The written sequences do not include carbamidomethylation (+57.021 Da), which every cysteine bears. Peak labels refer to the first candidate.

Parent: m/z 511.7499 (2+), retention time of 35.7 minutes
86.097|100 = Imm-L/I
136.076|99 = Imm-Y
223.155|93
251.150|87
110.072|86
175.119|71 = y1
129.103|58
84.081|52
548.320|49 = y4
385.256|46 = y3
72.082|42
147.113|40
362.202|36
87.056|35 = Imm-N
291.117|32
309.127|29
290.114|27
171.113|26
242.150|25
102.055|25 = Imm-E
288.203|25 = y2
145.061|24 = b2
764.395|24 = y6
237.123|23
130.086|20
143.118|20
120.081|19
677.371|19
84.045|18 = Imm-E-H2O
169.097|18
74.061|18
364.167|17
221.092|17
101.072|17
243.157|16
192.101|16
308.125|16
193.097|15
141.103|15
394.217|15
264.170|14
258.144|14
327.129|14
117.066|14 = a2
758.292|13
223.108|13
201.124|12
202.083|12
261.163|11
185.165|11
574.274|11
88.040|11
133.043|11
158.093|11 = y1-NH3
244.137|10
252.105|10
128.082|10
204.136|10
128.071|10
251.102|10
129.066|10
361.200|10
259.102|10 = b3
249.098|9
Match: SGNSEYPIR
Confidence in the match: 0.99
Modified residues: none
Molecular formula: C43H67N13O16
Precursor error: +2.3 ppm
Share of listed intensity explained: 32%
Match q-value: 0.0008
Protein's organism: Caenorhabditis elegans
Observed mass: 1021.485 Da

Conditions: The study covers Caenorhabditis elegans and Homo sapiens. The enzyme used for digestion was trypsin. Instrument = Q Exactive HF; fragmentation = HCD.